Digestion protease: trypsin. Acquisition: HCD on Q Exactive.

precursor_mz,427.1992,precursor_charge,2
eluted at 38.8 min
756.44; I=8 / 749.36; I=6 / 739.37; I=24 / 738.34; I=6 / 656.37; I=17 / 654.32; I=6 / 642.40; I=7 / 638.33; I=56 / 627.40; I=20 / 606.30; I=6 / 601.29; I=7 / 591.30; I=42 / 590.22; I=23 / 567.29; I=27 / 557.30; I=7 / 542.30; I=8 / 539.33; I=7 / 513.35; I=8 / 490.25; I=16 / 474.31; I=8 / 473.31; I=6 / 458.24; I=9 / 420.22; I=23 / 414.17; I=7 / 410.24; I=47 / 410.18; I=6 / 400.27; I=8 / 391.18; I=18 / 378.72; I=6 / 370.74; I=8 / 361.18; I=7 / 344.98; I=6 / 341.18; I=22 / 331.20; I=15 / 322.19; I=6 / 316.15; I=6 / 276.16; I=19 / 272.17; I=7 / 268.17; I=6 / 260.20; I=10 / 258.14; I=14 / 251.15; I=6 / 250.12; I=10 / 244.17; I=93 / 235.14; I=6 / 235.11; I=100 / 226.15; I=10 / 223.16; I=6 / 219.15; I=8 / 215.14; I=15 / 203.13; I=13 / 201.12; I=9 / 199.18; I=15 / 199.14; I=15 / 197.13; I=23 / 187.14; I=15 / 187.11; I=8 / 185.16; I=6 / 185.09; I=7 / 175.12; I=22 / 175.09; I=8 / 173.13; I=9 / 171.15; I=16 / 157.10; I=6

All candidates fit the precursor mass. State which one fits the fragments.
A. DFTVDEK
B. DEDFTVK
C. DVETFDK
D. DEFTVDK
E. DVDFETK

Answer A: DFTVDEK. Count of matched b and y ions: 4 for A, 0 for B, 0 for C, 0 for D and 0 for E.

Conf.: 98%
Annotated peaks:
ion	m/z
y2	276.16
y3	391.18
y4	490.25
y5	591.30
y2-H2O	258.14
a2	235.11
TVD internal	316.15
Probable second peptide in the scan: LTAFGSTR, 2+, precursor 426.73. Ions: y1 175.12, b2 215.14, y4 420.22, y5 567.29, y6 638.33, y7 739.37